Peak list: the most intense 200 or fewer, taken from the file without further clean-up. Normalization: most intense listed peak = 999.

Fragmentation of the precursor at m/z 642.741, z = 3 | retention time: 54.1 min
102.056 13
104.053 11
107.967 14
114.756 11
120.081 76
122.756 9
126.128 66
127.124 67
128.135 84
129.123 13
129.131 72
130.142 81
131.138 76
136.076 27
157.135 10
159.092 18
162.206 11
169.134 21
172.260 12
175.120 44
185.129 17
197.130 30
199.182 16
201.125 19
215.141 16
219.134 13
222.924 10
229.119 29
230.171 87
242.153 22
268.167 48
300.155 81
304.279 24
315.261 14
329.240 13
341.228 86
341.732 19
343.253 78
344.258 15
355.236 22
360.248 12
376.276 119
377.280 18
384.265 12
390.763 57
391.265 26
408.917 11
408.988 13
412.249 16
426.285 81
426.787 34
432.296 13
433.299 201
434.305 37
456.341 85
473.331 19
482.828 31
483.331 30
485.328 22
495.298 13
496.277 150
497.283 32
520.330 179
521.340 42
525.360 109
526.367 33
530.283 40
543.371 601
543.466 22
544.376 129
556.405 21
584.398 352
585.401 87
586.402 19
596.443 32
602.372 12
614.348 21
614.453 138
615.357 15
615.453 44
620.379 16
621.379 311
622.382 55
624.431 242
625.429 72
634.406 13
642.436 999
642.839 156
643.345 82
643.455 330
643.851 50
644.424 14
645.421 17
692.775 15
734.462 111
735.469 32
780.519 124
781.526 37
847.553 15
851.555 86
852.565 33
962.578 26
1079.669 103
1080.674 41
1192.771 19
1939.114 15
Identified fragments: 376.276 is y(1) +K[TMT6plex], 433.299 is y(2) +G, 520.330 is y(3) +S, 621.379 is y(4) +T, 734.462 is y(5) +I, 847.553 is y(6) +L, 962.578 is y(7) +D, 329.240 is b(1) +[TMT6plex]-V, 485.328 is b(3) +VG, 584.398 is b(4) +V, 780.519 is b(6) +PV, 851.555 is b(7) +A, 1079.669 is b(9) +LD, 556.405 is a(4), 268.167 is int(PVA), 300.155 is int(ALD), 496.277 is int(PVALD), 230.171 is intact tag, 126.128 is reporter, 127.124 is reporter, 128.135 is reporter, 129.131 is reporter, 130.142 is reporter, 131.138 is reporter, 377.280 is y(1) M+1, 434.305 is y(2) M+1, 497.283 is int(PVALD) M+1, 585.401 is b(4) M+1, 586.402 is b(4) M+2, 622.382 is y(4) M+1, 735.469 is y(5) M+1, 781.526 is b(6) M+1, 852.565 is b(7) M+1, 1080.674 is b(9) M+1
Suggested sequence: [TMT6plex]-VVGVPVALDLITSGK[TMT6plex]
ID confidence: 99%
PTMs: a TMT 6/10/11-plex tag on the N-terminus and a TMT 6/10/11-plex tag on K15
Elemental formula: C83[13C]8H158N18[15N]2O24
Backbone bonds with an ion: 12 of 14
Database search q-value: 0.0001
Source protein: Peroxisomal bifunctional enzyme (Ehhadh, P07896)
Protein positions: 141-155
Taxon: Rattus norvegicus
Neutral mass: 1925.201 Da
Order taken from the database: V2-G3, P5-V6

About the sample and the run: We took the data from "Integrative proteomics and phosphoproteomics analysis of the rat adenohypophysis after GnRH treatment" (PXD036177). Species: Rattus norvegicus. Sample details: material: adenohypophysis; multiplexed conditions: negative control and GnRH (gonadorelin) treated. Digestion was done with trypsin. Acquisition details: instrument Q Exactive HF, fragmentation HCD.